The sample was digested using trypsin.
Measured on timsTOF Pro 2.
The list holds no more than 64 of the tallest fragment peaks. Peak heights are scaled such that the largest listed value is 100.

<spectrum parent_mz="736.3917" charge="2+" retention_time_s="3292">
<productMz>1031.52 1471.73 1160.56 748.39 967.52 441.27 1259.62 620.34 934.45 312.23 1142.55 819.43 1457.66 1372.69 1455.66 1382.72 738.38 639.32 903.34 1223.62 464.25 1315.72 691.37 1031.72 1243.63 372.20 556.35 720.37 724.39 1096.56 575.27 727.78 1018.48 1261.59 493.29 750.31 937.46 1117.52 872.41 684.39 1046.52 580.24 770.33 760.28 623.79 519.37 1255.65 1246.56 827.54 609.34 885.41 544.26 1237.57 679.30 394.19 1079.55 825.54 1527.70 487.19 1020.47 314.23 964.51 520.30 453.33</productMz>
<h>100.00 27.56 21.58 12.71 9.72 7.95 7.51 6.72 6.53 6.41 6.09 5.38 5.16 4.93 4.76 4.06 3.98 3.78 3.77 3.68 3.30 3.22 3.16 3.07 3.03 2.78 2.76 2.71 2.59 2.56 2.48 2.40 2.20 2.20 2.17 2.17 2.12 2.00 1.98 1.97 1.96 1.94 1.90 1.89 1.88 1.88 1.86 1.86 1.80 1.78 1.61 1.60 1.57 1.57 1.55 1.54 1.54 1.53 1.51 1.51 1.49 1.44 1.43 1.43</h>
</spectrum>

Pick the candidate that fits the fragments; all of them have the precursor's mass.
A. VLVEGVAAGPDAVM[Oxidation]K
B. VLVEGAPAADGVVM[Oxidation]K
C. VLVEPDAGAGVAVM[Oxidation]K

Best fit: C
The matched b and y ions number 8 for A, 7 for B and 14 for C.

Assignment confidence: very high
Peak labels:
464.25 y4
620.34 y6
691.37 y7
748.39 y8
819.43 y9
934.45 y10
1031.52 y11
1160.56 y12
1259.62 y13
1372.69 y14
312.23 b3
441.27 b4
724.39 b7
1079.55 b12
1142.55 y12-H2O
520.30 b5-H2O